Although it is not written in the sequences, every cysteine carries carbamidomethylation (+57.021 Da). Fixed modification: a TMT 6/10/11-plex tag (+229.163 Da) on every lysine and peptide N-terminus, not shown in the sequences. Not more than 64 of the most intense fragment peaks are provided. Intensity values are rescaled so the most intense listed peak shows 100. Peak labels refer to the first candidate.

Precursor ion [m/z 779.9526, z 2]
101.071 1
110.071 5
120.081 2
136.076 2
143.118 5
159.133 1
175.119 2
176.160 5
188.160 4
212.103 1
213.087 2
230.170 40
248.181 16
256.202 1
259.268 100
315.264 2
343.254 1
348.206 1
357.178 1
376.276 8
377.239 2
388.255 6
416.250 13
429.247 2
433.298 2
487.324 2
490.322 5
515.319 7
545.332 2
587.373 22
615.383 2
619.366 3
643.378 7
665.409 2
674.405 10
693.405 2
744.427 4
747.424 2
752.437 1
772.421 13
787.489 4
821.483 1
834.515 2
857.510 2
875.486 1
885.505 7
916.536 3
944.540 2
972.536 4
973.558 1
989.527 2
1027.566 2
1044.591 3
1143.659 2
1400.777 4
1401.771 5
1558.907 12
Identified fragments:
  376.276 y1 +K
  433.298 y2 +G
  490.322 y3 +G
  587.373 y4 +P
  674.405 y5 +S
  787.489 y6 +L
  916.536 y7 +E
  1044.591 y8 +Q
  1143.659 y9 +V
  416.250 b1 +W
  515.319 b2 +V
  643.378 b3 +Q
  772.421 b4 +E
  885.505 b5 +L
  972.536 b6 +S
  1027.566 y8-NH3
  388.255 a1
  487.324 a2
  615.383 a3
  744.427 a4
  857.510 a5
  944.540 a6
  1558.907 p
  212.103 int(PGG)
  357.178 int(VQE)
  101.071 imm Q
  230.170 cleaved tag
Call: WVQELSPGGK [99%]
Molecular formula: C66[13C]8H117N15[15N]2O19 | Theoretical neutral mass: 1557.8921 Da | Bond coverage: 9 of 9 | Taxon: Bacillus subtilis | Order not fixed by the main ion series: none

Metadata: Sample source (organism): Bacillus subtilis PY79. Experimental condition: strain: PY79; material: mature spores; extract: high pH reversed-phase peptide fraction; fraction: 6. Proteins were cut into peptides with trypsin. Instrument used: Orbitrap Fusion.